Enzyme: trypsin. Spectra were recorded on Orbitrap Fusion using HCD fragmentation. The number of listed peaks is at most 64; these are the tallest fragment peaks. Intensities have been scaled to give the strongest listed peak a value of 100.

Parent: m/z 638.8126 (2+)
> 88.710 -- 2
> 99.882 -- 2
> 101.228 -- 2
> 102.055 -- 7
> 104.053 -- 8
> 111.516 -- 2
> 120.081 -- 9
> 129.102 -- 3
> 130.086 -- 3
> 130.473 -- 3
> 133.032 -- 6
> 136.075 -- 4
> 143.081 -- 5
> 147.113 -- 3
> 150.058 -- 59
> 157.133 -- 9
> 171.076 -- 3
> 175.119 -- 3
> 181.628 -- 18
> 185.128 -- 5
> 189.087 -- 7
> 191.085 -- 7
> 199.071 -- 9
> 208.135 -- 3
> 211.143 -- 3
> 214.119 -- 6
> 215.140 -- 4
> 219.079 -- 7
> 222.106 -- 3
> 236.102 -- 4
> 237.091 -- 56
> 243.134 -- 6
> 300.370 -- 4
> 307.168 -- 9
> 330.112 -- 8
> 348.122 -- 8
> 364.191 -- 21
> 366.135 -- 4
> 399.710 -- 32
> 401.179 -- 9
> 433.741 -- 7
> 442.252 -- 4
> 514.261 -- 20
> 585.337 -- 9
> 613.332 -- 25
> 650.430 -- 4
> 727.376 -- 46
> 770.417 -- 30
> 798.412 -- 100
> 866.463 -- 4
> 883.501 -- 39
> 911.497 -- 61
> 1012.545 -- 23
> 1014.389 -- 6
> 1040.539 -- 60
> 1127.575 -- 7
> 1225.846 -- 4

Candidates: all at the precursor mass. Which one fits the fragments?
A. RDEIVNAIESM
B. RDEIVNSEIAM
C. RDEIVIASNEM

Best fit: A
Ion matches (b and y): 14 for A, 8 for B and 6 for C.

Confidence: very strong
Interpreted peaks:
imm. E 102.06
imm. M 104.05
y1 150.06
int AI-CO 157.13
int AI 185.13
int VN 214.12
int EI-CO 215.14
y2-H2O 219.08
y2 237.09
int EI 243.13
b5^2 307.17
y3-H2O 348.12
b6^2 364.19
y3 366.14
b7^2 399.71
b3 401.18
b4 514.26
a5 585.34
b5 613.33
b6 727.38
a7 770.42
b7 798.41
a8 883.50
b8 911.50
a9 1012.55
b9 1040.54
b10 1127.58